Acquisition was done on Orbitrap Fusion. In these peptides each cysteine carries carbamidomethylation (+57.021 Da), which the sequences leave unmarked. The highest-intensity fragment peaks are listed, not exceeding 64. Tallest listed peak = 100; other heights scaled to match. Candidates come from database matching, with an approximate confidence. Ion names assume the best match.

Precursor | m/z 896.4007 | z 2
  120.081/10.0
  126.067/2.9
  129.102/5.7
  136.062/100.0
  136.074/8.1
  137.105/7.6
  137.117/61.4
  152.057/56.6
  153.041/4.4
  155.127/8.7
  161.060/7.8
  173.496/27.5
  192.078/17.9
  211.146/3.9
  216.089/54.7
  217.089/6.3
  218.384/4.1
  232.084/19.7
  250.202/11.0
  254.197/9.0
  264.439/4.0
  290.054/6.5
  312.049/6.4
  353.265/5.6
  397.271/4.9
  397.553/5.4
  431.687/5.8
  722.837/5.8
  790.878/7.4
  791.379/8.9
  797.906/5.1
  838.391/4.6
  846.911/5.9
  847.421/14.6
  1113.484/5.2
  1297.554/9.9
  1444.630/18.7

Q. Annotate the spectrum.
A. 155.127: y1, 254.197: y2, 353.265: y3, 250.202: b2, 397.271: b3, 137.117: y1-H2O, 1297.554: y11-H3PO4, 1444.630: y12-H3PO4, 790.878: y13-H3PO4(2+), 847.421: precursor-H3PO4(2+), 120.081: imm. F, 791.379: y13-H3PO4(2+) isotope

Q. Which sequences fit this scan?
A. LK(+8.01)FS(+79.97)DDEEEEEVVK(+8.01)
Probability: 99%
Also possible: none in contention

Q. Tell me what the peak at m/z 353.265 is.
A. The ion y3 accounts for m/z 353.265: the last 3 residues (VVK), charge 1+.

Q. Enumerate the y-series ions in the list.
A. y1, y2 and y3.